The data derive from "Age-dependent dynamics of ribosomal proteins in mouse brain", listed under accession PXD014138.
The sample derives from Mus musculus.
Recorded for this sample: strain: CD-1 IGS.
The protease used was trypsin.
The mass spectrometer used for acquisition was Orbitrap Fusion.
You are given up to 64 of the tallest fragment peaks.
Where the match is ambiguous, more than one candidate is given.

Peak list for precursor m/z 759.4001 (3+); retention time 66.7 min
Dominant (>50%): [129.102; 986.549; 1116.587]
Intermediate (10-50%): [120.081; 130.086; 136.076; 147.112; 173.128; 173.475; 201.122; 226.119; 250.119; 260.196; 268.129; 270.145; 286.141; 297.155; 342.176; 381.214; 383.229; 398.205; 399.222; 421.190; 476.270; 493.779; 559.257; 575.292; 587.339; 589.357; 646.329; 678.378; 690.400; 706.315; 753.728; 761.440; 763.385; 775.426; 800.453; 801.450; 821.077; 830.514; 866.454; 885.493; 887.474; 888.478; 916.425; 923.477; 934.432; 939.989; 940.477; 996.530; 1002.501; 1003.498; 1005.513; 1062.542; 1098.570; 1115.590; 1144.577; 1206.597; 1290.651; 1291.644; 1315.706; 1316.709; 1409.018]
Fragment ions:
- 120.081: imm(F)
- 129.102: y1-18
- 130.086: y1-17
- 147.112: y1
- 173.128: internal IS-28
- 201.122: internal IS
- 226.119: internal PQ
- 260.196: y2
- 268.129: b2-18
- 286.141: b2
- 297.155: internal PQA
- 381.214: b3-18
- 398.205: internal PQAT
- 399.222: b3
- 421.190: internal LC[Carbamidomethyl]F
- 476.270: y4
- 493.779: y9^2
- 559.257: b4
- 589.357: y5
- 690.400: y6
- 706.315: b5
- 753.728: p-17^3
- 761.440: y7
- 916.425: b7-18
- 934.432: b7
- 986.549: y9
- 1062.542: b8
- 1098.570: y10-17
- 1115.590: y10
- 1144.577: b9-17
- 1290.651: b10
- 1291.644: b10 isotope
Candidates, best first:
#1 [Formyl]-EKLC[Carbamidomethyl]FLDKVEPQATISEIK	80%
#2 another sequence or form	20%
Precursor neutral mass: 2275.178 Da